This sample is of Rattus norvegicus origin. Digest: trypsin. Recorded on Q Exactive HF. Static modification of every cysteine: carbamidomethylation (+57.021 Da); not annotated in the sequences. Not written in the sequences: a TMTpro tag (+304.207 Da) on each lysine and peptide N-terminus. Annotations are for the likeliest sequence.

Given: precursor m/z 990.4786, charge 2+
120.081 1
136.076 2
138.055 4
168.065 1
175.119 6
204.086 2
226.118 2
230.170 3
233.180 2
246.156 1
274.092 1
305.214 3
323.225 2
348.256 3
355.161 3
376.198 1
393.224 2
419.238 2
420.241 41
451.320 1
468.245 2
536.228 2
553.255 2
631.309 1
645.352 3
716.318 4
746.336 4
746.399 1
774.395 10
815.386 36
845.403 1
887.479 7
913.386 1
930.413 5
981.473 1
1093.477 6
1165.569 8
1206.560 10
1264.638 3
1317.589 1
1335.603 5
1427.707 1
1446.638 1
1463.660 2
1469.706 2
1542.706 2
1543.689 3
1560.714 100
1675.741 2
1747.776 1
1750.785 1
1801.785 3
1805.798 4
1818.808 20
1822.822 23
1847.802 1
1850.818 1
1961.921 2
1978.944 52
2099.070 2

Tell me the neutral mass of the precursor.
From (m/z − 1.00728) × 2 we get 1978.943 Da.

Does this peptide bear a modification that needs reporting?
No modification to report.

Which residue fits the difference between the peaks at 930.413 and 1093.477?
Gap of 163.064 observed, consistent with residue mass 163.063 for tyrosine (Y).

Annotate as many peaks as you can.
175.119 y1+
246.156 y2+
393.224 y3+
553.255 y4+
716.318 y5+
815.386 y6+
930.413 y7+
1093.477 y8+
1206.560 y9+
1335.603 y10+
1463.660 y11+
1560.714 y12+
420.241 b1+
645.352 b3+
774.395 b4+
887.479 b5+
1165.569 b7+
1264.638 b8+
1427.707 b9+
376.198 y3-NH3+
536.228 y4-NH3+
913.386 y7-NH3+
1317.589 y10-H2O+
1446.638 y11-NH3+
1542.706 y12-H2O+
1543.689 y12-NH3+
746.399 a4+
981.473 prec-H2O++
226.118 int. PQ
355.161 int. PQE
468.245 int. PQEL
631.309 int. PQELY
746.336 int. PQELYD
120.081 immonium F
136.076 immonium Y
305.214 tag ion

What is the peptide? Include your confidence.
DPQELYDVYCFAR
Confidence: 99%

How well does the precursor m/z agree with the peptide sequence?
The calculated m/z equals 990.4783; accordingly, the error equals +0.4 ppm.

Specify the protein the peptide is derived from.
Neurocan core protein (Ncan, P55067), residues 243 to 255.

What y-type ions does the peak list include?
y1, y2, y3, y4, y5, y6, y7, y8, y9, y10, y11 and y12.